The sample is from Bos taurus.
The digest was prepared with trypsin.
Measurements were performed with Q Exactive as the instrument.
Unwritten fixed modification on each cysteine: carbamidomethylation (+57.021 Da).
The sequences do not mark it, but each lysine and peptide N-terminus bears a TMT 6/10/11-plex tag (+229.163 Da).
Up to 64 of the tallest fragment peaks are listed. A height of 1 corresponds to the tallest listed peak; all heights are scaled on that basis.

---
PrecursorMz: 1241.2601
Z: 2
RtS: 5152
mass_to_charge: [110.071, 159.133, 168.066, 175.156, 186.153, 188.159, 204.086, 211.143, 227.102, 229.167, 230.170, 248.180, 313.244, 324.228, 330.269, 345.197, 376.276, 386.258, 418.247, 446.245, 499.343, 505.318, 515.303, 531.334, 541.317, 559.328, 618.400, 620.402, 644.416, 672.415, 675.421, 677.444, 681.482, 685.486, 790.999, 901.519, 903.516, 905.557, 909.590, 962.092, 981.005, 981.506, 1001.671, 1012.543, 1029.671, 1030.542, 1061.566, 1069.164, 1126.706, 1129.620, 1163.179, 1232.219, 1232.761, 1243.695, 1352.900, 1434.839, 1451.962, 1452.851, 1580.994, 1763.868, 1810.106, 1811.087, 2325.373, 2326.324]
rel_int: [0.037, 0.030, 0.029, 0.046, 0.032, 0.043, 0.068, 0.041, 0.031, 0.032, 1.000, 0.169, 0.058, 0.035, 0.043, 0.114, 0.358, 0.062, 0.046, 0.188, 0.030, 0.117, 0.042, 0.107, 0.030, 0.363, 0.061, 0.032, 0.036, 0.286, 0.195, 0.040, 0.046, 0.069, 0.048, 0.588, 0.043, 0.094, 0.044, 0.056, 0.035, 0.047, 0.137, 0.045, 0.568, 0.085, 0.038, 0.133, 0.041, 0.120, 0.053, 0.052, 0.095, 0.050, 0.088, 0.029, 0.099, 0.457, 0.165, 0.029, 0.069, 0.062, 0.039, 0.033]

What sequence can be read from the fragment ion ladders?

The precursor is at m/z 1241.2601, its charge is 2+, and its neutral mass is 2480.506 Da.

y series, C-terminal residue first, counted from water plus a proton (19.018):
y1 376.276: +357.258 = K(+229.16)
y2 505.318: +129.042 = E
y3 618.400: +113.082 = L/I
y4 675.421: +57.021 = G
y6 901.519: +226.098 = perhaps E + P (order unknown)
y8 1129.620: +228.101 = perhaps D + L/I, or E + V, or M + P, or N + N (order unknown)
y ion 1452.851: +323.231 = a gap of unknown composition
y ion 1810.106: +357.255 = K(+229.16)
Last y -> MH+ (whole peptide): 671.41 = a gap of unknown composition

b series read N-terminus first; origin at a proton (1.007):
b1 345.197: +344.190 = D with the terminal +229.16
b2 446.245: +101.048 = T
b3 559.328: +113.083 = L/I
b4 672.415: +113.087 = L/I
b5 1029.671: +357.256 = K(+229.16)
b ion 1352.900: +323.229 = a gap of unknown composition
b ion 1451.962: +99.062 = V
b ion 1580.994: +129.032 = E

What the steps support is DTLLK{323.229}VE{226.098}GLEK; they leave the rest open. Each L may be isoleucine.

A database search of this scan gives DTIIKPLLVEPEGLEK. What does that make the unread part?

323.229 = PLL (calculated 323.221)
226.098 = PE (calculated 226.095)
Total: 2480.507 Da calculated, 2480.506 Da from the precursor.

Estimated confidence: 99%
Labelled peaks:
211.14,int. PL
227.10,int. EP
230.17,whole tag
324.23,int. PLL
345.20,b1
376.28,y1
418.25,a2
446.25,b2
505.32,y2
531.33,a3
541.32,b3-H2O
559.33,b3
618.40,y3
644.42,a4
672.42,b4
675.42,y4
681.48,int. IIKP
791.00,b10++
901.52,y6
905.56,y12++
962.09,y13++
1001.67,a5
1012.54,y7-H2O
1029.67,b5
1069.16,y15++
1129.62,y8
1232.76,p-NH3++
1352.90,b8
1434.84,y11-H2O
1451.96,b9
1452.85,y11
1580.99,b10
1810.11,y12